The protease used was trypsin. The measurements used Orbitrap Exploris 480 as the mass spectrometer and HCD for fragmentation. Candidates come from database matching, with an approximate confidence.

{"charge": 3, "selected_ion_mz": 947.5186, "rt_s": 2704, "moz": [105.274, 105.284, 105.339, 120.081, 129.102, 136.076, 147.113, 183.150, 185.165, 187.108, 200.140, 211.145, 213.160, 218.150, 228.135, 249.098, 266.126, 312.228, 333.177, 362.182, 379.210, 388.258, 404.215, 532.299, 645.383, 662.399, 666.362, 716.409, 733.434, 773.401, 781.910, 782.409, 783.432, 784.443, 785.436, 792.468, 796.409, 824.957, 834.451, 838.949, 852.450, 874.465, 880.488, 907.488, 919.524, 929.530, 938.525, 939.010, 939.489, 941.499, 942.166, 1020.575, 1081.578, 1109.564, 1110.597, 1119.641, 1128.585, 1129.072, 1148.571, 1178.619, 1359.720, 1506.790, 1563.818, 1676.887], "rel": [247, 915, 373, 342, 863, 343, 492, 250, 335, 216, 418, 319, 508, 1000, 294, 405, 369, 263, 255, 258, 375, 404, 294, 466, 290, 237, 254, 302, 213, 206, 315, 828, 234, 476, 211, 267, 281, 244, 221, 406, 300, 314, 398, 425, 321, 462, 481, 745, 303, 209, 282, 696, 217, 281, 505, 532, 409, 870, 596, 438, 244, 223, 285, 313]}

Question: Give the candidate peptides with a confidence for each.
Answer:
  QHLLGLAYQGLNADNLVIDFIKAN(+0.98)AK: 99%

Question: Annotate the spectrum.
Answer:
- 218.150: y2
- 129.102: y1-H2O
- 1020.575: y9
- 1119.641: y10
- 147.113: y1
- 907.488: y8
- 200.140: y2-H2O
- 249.098: b2-NH3
- 880.488: y16++
- 379.210: b3
- 266.126: b2
- 136.076: imm Y
- 120.081: imm F
- 716.409: b7-NH3
- 852.450: b16-H2O++
- 404.215: y4
- 796.409: b15-NH3++
- 792.468: y7
- 362.182: b3-NH3
- 333.177: y3
- 662.399: b6
- 1081.578: b10
- 733.434: b7
- 941.499: precursor-H2O+++

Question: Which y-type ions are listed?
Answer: y1, y2, y3, y4, y7, y8, y9, y10 and y16.

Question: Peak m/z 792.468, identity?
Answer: For m/z 792.468, the assignment is y7: the last 7 residues (FIKANAK), charge 1+.

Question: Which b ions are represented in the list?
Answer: b2, b3, b6, b7 and b10.

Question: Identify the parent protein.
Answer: Methyl-coenzyme M reductase subunit beta (mcrB, Q6LWZ9, Methanococcus maripaludis), residues 236 to 261.